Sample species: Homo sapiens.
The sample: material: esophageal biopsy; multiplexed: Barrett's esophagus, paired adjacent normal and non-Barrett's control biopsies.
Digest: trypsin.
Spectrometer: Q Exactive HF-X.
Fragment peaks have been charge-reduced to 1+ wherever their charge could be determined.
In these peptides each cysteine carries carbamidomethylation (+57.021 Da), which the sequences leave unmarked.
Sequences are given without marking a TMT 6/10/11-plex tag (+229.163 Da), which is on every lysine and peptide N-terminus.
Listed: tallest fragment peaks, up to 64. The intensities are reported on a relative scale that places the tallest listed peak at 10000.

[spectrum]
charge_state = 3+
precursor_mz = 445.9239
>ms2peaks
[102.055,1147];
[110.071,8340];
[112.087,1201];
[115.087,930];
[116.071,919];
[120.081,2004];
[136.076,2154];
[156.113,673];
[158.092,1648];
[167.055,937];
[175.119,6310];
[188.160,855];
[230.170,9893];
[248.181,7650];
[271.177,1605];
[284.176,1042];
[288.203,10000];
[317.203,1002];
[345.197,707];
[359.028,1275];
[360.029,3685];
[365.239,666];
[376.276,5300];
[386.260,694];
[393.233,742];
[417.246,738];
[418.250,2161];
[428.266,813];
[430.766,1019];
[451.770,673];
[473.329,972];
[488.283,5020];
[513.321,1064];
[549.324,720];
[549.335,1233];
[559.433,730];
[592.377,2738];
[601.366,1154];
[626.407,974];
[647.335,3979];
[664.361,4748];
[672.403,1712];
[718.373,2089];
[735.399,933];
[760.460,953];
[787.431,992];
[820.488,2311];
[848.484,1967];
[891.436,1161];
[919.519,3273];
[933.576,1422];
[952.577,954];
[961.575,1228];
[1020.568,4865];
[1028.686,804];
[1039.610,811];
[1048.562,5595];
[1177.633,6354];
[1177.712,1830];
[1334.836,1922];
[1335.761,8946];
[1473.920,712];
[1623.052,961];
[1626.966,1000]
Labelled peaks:
mz,ion
175.119,y1
288.203,y2
417.246,y3
488.283,y4
601.366,y5
672.403,y6
787.431,y7
393.233,b1
549.335,b2
664.361,b3
735.399,b4
848.484,b5
919.519,b6
1048.562,b7
158.092,y1-NH3
271.177,y2-NH3
647.335,b3-NH3
718.373,b4-NH3
365.239,a1
820.488,a5
1020.568,a7
1335.761,precursor
102.055,imm E
112.087,imm R-NH3
136.076,imm Y
230.170,cleaved tag
Candidate: YRDAIAEIR (near certain)
Mods: only the fixed ones
Calculated mass: 1334.7509 Da
Precursor error: -0.8 ppm
Intensity explained: 56%
Bonds covered: 8 of 8
Precursor neutral mass: 1334.750 Da
Order taken from the database: none